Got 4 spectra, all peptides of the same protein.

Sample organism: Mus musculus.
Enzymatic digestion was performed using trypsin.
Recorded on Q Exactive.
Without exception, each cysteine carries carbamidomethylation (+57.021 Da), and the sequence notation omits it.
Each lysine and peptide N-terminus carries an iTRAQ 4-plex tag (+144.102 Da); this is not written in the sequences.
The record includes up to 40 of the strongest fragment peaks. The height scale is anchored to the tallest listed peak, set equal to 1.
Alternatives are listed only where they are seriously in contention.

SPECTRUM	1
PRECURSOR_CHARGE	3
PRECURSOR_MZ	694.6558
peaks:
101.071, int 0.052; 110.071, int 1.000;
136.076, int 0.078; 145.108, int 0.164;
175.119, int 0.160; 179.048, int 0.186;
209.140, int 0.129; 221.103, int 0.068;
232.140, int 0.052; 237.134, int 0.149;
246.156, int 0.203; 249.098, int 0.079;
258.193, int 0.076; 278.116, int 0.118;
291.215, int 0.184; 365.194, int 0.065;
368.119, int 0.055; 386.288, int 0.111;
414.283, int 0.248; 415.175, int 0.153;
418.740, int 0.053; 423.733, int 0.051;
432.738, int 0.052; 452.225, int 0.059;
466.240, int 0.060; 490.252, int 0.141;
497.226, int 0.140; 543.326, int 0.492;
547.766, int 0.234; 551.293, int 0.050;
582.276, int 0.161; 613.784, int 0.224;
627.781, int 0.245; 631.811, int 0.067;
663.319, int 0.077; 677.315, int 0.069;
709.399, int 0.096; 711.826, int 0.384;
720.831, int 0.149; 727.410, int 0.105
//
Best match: LGVEPSHDDCVSVQHVC
Assignment confidence: confident
Marked peaks:
179.048  y1
278.116  y2
415.175  y3
258.193  b1
414.283  b3
543.326  b4
727.410  b6
432.738  b7^2
490.252  b8^2
547.766  b9^2
627.781  b10^2
677.315  b11^2
720.831  b12^2
709.399  b6-18
423.733  b7-18^2
711.826  b12-18^2
386.288  a3
209.140  internal-HV-28
237.134  internal-HV
365.194  internal-VQH
368.119  internal-HDD
452.225  internal-SVQH
101.071  Imm-Q
110.071  Imm-H
145.108  whole tag

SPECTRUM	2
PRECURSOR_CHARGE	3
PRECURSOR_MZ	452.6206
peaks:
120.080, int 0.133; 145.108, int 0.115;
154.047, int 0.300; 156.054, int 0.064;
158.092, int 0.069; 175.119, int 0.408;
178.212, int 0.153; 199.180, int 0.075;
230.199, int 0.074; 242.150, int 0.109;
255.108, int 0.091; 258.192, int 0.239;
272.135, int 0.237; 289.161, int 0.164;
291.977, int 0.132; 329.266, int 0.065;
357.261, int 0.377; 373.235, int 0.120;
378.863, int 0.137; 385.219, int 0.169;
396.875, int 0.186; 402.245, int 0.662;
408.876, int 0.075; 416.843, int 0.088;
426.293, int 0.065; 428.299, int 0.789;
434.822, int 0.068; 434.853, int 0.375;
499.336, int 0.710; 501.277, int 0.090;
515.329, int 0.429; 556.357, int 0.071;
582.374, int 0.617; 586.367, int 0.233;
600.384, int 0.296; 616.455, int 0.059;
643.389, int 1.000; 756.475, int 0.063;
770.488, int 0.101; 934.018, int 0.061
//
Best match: LVAATLGAILNR
Assignment confidence: confident
Marked peaks:
175.119  y1
289.161  y2
402.245  y3
515.329  y4
586.367  y5
643.389  y6
756.475  y7
258.192  b1
357.261  b2
428.299  b3
499.336  b4
600.384  b5
770.488  b7
158.092  y1-17
272.135  y2-17
385.219  y3-17
582.374  b5-18
230.199  a1
329.266  a2
242.150  internal-VAA
145.108  whole tag

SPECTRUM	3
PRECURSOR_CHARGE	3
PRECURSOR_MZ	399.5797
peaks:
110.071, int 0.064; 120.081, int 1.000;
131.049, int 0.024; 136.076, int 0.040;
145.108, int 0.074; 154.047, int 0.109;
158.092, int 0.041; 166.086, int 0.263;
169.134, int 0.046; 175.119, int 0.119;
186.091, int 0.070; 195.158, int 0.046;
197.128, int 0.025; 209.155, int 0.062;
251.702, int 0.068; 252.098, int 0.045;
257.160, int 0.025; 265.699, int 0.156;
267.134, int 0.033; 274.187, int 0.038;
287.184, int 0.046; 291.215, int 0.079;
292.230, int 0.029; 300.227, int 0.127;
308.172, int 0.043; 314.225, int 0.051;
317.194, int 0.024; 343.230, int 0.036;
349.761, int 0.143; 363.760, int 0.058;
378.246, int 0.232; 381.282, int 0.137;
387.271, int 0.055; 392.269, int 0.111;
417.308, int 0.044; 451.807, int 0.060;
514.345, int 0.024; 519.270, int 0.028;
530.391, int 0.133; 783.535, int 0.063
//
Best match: KLPVGFTF
Assignment confidence: confident
Marked peaks:
166.086  y1
267.134  y2
417.308  b1
209.155  b1^2
530.391  b2
265.699  b2^2
314.225  b3^2
363.760  b4^2
783.535  b5
392.269  b5^2
169.134  internal-PV-28
197.128  internal-PV
120.081  Imm-F
145.108  whole tag

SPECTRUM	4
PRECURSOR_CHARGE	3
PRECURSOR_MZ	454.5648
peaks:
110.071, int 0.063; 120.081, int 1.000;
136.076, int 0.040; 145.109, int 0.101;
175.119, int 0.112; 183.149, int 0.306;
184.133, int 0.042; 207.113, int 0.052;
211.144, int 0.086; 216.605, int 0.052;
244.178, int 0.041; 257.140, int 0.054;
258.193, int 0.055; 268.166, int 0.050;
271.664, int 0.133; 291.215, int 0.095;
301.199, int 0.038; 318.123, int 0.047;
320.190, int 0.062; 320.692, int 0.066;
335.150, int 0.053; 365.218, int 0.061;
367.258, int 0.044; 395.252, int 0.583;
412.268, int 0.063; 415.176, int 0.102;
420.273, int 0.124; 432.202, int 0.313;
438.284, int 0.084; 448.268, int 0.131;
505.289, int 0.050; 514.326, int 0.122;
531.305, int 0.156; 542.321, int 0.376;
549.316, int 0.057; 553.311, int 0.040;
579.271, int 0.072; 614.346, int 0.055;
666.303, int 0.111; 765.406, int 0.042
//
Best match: VGFTFSFPCR
Assignment confidence: confident
Marked peaks:
175.119  y1
335.150  y2
432.202  y3
216.605  y3^2
579.271  y4
666.303  y5
244.178  b1
301.199  b2
448.268  b3
549.316  b4
318.123  y2-17
415.176  y3-17
531.305  b4-18
765.406  b6-18
420.273  a3
120.081  Imm-F
145.109  whole tag

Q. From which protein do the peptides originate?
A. Hexokinase-1 (Hk1, P17710).

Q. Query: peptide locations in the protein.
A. KLPVGFTF (203-210), VGFTFSFPCR (206-215), LGVEPSHDDCVSVQHVC (415-431), LVAATLGAILNR (441-452).

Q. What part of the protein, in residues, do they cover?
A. 42 of 974 residues; coverage 4%.